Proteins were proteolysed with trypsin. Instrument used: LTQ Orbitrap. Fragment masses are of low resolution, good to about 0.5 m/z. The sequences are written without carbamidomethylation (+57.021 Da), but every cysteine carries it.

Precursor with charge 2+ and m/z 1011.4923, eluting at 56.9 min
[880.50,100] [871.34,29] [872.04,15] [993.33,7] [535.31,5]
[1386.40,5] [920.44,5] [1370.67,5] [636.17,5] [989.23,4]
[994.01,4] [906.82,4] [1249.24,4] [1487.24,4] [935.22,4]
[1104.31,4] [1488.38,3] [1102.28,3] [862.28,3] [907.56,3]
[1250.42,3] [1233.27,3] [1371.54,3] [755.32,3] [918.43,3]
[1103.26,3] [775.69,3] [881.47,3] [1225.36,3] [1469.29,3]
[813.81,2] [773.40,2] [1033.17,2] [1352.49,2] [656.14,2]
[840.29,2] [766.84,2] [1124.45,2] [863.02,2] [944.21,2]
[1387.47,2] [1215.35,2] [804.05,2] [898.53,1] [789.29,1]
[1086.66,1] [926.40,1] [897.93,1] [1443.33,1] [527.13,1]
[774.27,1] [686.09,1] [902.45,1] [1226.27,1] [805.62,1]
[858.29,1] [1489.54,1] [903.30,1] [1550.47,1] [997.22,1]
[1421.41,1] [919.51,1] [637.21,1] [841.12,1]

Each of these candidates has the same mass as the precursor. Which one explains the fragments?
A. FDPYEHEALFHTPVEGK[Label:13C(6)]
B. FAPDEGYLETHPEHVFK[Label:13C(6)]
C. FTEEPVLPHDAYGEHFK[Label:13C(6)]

(A)
Matched b and y ion counts: 19 for A, 3 for B and 2 for C.

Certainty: 99%
Fragment assignments:
- 880.50: y15²⁺
- 871.34: y15-H2O²⁺
- 535.31: y5
- 1386.40: b11
- 920.44: y8
- 1370.67: y12
- 636.17: y6
- 989.23: b8
- 1249.24: b10
- 1104.31: y10
- 1102.28: b9
- 1250.42: b10 M+1
- 1371.54: y12 M+1
- 755.32: y7-H2O
- 1103.26: b9 M+1
- 773.40: y7
- 1352.49: y12-H2O
- 1387.47: b11 M+1
- 774.27: y7 M+1
- 637.21: y6 M+1